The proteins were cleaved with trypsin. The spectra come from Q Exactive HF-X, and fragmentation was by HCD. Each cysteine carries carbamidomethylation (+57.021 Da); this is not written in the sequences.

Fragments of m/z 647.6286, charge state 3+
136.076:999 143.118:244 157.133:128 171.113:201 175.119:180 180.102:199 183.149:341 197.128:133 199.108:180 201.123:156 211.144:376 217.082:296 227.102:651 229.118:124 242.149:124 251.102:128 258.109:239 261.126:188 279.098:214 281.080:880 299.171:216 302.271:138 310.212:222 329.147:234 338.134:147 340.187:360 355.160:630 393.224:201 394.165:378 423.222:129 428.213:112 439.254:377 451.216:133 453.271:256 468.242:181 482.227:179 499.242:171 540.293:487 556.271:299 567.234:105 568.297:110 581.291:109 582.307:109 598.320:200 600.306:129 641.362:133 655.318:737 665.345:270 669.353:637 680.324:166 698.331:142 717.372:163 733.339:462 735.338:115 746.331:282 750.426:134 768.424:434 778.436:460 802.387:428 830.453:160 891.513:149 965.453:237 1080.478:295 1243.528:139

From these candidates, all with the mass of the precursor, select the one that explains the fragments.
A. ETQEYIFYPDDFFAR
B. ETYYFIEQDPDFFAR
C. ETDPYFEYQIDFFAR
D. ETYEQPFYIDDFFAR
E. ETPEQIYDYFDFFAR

The answer is E, ETPEQIYDYFDFFAR. Tally of matched b and y ions: 4 for A, 5 for B, 4 for C, 5 for D and 9 for E.

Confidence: 0.99
Peak labels: y1 = 175.119 | y3 = 393.224 | y4 = 540.293 | y5 = 655.318 | y6 = 802.387 | y7 = 965.453 | y8 = 1080.478 | y9 = 1243.528 | b6 = 698.331 | b5-H2O = 567.234 | b6-H2O = 680.324 | internal PEQ = 355.160 | internal PEQI = 468.242 | internal PEQIYD = 746.331 | immonium Y = 136.076